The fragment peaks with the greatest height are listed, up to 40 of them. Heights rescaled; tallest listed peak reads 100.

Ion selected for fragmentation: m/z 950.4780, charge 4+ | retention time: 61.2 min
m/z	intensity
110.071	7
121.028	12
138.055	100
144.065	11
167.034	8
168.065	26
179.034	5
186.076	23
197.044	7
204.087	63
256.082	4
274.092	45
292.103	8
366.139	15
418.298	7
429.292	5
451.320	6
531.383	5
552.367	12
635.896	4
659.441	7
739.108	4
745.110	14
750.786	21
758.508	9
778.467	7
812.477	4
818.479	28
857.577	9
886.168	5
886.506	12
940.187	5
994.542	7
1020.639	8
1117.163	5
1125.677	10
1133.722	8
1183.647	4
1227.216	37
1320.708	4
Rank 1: (+304.21)-LLQVVYLHSNN(+1548.54)ITK(+304.21) (90%)
PTMs: a TMTpro tag on the N-terminus, an N-glycan of composition HexNAc3Hex4NeuAc1 on N11 and a TMTpro tag on K14 | Share of listed intensity explained: 85% | Cleavages seen: 10 of 13 | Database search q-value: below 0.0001 | Species: Homo sapiens | Residues the ladder does not order: S9-I12
Labelled peaks: y1 451.320; y2 552.367; b1 418.298; b2 531.383; b3 659.441; b4 758.508; b5 857.577; b6 1020.639; b7 1133.722; b8++ 635.896; HexNAc fragment 138.055; HexNAc fragment 144.065; HexNAc-2H2O 168.065; HexNAc-H2O 186.076; HexNAc 204.087; NeuAc-H2O 274.092; NeuAc 292.103; HexHexNAc 366.139; Y0+++ 750.786; Y1+++ 818.479; Y2+++ 886.168; Y3+++ 940.187; Y0++ 1125.677; Y1++ 1227.216; Imm-H 110.071; Y2+++ isotope 886.506

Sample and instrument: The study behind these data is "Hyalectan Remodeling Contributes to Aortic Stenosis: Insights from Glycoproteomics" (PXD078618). The sample was sourced from Homo sapiens. Glycoproteomic profiling of human aortic valve leaflets to study extracellular matrix and proteoglycan (hyalectan) remodeling in calcific aortic valve disease. Control valves from transplant donors were compared with noncalcified and calcified regions of diseased valves, multiplexed by TMTpro labelling with a pooled reference channel. Recorded for this sample: material: aortic valve leaflet; extract: guanidine HCl extract, glycopeptide enriched (HILIC-Z); multiplexed groups: control valve, noncalcified and calcified regions of diseased valve, pooled reference. The enzyme used for digestion was trypsin. Instrument = Orbitrap Ascend; fragmentation = HCD.